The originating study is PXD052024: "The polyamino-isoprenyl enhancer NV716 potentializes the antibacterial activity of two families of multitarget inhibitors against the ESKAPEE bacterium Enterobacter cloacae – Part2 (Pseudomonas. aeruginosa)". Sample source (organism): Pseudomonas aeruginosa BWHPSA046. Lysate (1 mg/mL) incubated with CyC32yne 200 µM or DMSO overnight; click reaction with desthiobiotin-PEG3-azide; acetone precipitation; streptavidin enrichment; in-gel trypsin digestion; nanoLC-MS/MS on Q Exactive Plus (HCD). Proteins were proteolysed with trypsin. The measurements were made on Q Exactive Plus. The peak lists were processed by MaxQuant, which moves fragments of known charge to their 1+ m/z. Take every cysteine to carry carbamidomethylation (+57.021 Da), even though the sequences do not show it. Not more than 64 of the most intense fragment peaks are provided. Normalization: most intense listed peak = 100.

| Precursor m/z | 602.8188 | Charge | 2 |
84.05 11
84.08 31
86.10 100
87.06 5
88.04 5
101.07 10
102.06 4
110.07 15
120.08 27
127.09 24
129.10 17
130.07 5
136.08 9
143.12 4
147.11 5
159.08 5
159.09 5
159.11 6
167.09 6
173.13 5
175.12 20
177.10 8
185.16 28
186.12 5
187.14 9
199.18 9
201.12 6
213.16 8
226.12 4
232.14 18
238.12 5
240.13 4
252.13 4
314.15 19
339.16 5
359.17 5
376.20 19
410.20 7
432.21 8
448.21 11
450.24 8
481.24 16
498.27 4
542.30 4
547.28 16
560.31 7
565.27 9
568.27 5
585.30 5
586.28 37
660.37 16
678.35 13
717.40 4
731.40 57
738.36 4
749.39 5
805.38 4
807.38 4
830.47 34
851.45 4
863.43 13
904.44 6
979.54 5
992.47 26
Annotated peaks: 84.05: imm. E-H2O; 86.10: imm. L/I; 87.06: imm. N; 88.04: imm. D; 102.06: imm. E; 120.08: imm. F; 175.12: y1; 185.16: a2; 213.16: b2; 232.14: y2; 450.24: y4; 565.27: y5; 678.35: y6; 738.36: b7-NH3; 749.39: y7; 863.43: y8; 992.47: y9
Candidate: IVENALDAFGR (prob. 0.99)
PTMs: none
Elemental formula: C53H85N15O17
Calculated monoisotopic mass: 1203.6248 Da
Intensity explained: 38%
Bonds covered: 8 of 10
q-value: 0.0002
Neutral mass: 1203.623 Da
Residues the ladder does not order: I1-V2, A8-F9